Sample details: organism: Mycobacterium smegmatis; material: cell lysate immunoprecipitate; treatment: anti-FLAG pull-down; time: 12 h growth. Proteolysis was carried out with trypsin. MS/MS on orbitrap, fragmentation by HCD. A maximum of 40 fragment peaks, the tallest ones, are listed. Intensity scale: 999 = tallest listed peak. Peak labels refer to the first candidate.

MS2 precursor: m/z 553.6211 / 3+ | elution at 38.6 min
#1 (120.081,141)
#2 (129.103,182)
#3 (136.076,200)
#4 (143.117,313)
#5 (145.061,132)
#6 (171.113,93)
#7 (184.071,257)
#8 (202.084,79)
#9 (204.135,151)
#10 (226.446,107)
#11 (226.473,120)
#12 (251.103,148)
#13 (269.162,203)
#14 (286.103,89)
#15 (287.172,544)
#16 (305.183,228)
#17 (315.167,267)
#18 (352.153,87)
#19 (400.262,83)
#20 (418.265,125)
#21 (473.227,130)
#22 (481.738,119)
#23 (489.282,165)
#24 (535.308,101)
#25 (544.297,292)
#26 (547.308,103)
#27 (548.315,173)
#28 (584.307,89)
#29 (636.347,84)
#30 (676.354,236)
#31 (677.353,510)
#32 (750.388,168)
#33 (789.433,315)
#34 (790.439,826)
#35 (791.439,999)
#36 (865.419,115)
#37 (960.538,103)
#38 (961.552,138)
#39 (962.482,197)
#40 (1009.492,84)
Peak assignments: 489.282: y4, 636.347: y5, 750.388: y6, 865.419: y7, 962.482: y8, 481.738: y8^2, 584.307: b6, 473.227: y8-17^2, 120.081: immonium F
Rank 1: LAQDVGIPDNFSQVR [good, 90%]
Modified residues: none
Monoisotopic mass: 1657.8424 Da
Error: -0.5 ppm
Backbone bonds with an ion: 6 of 14
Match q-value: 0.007
Observed mass: 1657.841 Da
Order not shown by the fragments: L1-G6, S12-R15
Probably co-isolated: GSGIIEELTGK (2+), giving 145.061: b2, 202.084: b3, 204.135: y2, 305.183: y3, 315.167: b4, 418.265: y4, 547.308: y5, 676.354: y6, 789.433: y7